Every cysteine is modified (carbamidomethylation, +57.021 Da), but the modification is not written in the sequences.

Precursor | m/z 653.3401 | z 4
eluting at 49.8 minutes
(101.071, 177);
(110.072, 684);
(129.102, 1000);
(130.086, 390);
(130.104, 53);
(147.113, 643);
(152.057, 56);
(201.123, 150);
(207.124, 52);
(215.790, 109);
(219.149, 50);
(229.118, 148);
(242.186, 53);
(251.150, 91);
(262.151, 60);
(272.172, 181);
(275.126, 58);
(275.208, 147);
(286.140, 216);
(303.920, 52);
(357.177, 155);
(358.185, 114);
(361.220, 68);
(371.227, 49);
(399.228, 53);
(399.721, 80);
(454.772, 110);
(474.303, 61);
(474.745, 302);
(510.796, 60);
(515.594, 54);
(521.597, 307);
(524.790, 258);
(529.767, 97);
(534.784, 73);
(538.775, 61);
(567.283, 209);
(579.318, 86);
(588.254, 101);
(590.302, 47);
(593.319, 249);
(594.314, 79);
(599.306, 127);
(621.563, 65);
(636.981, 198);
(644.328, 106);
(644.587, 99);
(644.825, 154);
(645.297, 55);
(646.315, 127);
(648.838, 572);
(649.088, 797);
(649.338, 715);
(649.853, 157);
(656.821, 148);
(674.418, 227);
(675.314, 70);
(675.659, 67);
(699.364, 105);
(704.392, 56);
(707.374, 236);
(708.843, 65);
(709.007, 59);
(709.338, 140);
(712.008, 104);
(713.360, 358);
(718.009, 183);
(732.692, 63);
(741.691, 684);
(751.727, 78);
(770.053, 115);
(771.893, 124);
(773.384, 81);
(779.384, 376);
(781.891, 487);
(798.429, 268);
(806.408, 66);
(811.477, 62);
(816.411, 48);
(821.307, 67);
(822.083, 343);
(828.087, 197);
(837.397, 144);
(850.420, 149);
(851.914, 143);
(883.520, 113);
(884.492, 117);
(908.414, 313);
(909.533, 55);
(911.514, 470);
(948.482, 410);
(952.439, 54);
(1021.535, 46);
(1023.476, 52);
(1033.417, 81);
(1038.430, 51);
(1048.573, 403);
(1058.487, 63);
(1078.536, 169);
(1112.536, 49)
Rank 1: SNRPLMVIHHLDECPHSQALKK 0.99
PTMs: only the fixed ones
Theoretical neutral mass: 2609.3319 Da
Precursor error: -0.2 ppm
Matched intensity: 69%
Backbone bonds with an ion: 16 of 21
Protein match: Anterior gradient protein 2 homolog (Agr2, O88312)
Protein's organism: Mus musculus
Neutral mass: 2609.331 Da
What each peak is: 101.071 = imm Q | 110.072 = imm H | 129.102 = y1-H2O+ | 130.086 = y1-NH3+ | 130.104 = y3+++ | 147.113 = y1+ | 201.123 = int(LD-CO) | 229.118 = int(LD) | 242.186 = int(LK) | 251.150 = int(IH) | 275.126 = int(HH) | 275.208 = y2+ | 358.185 = b3+ | 399.721 = b7++ | 454.772 = y8++ | 521.597 = y13+++ | 524.790 = b9++ | 534.784 = y9++ | 567.283 = y14+++ | 590.302 = y10-H2O++ | 593.319 = b10++ | 599.306 = y10++ | 646.315 = b16+++ | 648.838 = prec-H2O++++ | 649.088 = prec-NH3++++ | 649.338 = prec-NH3++++ iso1 | 656.821 = y11++ | 674.418 = y6+ | 699.364 = b6+ | 707.374 = b12++ | 713.360 = y12++ | 718.009 = b18+++ | 741.691 = b19+++ | 751.727 = y19+++ | 771.893 = b13++ | 773.384 = y13-NH3++ | 779.384 = b20+++ | 781.891 = y13++ | 798.429 = b7+ | 811.477 = y7+ | 822.083 = b21+++ | 850.420 = y14++ | 851.914 = b14++ | 883.520 = a8+ | 911.514 = b8+ | 1048.573 = b9+

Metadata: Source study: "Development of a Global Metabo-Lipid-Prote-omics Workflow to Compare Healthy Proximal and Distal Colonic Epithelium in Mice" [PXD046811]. The material is from Mus musculus. Conditions of this sample: genotype: wild type; health: healthy. Protease for the digest: trypsin. Data were collected with HCD fragmentation on Q Exactive HF-X.